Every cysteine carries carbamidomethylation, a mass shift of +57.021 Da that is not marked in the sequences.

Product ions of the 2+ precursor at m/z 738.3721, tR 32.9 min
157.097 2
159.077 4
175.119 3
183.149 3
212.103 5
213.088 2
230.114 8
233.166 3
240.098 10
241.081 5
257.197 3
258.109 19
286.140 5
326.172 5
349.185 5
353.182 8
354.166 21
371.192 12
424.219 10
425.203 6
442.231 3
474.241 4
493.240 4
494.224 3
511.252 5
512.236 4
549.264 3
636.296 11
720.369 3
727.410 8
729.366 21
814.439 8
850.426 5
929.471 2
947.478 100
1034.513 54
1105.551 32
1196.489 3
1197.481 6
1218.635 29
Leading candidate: QELASPITSAESSR, 0.99
Molecular formula: C60H102N18O25
Theoretical neutral mass: 1474.7264 Da
Precursor error: +2.2 ppm
Bonds covered: 9 of 13
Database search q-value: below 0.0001
Protein's organism: Sordaria macrospora
Precursor neutral mass: 1474.730 Da
Residues whose order the peaks leave open: Q1-E2, I7-T8, A10-E11
Marked peaks: y1 = 175.119, y3 = 349.185, y5 = 549.264, y6 = 636.296, y8 = 850.426, y9 = 947.478, y9^2 = 474.241, y10 = 1034.513, y11 = 1105.551, y12 = 1218.635, b2 = 258.109, b3 = 371.192, b4 = 442.231, y9-H2O = 929.471, b2-H2O = 240.098, b2-NH3 = 241.081, b3-H2O = 353.182, b3-NH3 = 354.166, b4-H2O = 424.219, b4-NH3 = 425.203, b5-H2O = 511.252, b5-NH3 = 512.236, a2 = 230.114, p-H2O^2 = 729.366, AS internal = 159.077

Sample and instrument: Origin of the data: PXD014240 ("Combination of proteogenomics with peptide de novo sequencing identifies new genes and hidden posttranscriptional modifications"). In terms of species, the sample is from Sordaria macrospora. Experimental condition: strain: R19027 (wild type); genotype: wild type; genome: PRJNA391581; material: mycelium; time: 7 days; medium: BMM liquid medium; method: trypsin digestion, pH 8. Peptides were generated by digestion with trypsin.